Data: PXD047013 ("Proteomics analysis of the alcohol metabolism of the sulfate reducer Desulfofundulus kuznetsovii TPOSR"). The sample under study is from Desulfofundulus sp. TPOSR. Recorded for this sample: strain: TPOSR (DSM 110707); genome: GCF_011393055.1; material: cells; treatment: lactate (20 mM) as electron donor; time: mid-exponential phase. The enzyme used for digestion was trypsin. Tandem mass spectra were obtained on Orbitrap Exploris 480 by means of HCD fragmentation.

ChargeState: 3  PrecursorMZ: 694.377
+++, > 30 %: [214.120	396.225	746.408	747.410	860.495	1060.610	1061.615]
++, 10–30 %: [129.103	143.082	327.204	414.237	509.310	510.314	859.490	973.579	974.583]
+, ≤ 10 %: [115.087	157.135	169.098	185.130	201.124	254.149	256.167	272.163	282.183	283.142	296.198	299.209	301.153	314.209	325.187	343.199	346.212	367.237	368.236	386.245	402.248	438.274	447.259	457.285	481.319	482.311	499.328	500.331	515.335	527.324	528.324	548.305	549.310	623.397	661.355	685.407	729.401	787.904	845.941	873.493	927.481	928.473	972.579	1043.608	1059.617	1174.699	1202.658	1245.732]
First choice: VKYIQNFTDVDDKIINR [30%] / VKYVQNFTDIDDKIINR [30%]
More than one peptide fits the precursor and some of the fragments.
Annotation (first sequence):
y3: 402.248
b7 2+: 447.259
y4: 515.335
y16 3+: 661.355
b6-NH3: 729.401
b6: 746.408
y14 2+: 845.941
y7: 873.493
y15 2+: 927.481
Looks chimeric with: AAALSIIPTTTGAAK/2 at m/z 693.41, with b2 143.082, b3 214.120, b4 327.204, y4 346.212, b5 414.237, b6 527.324, y6 548.305, y9 859.490, y10 972.579, y11 1059.617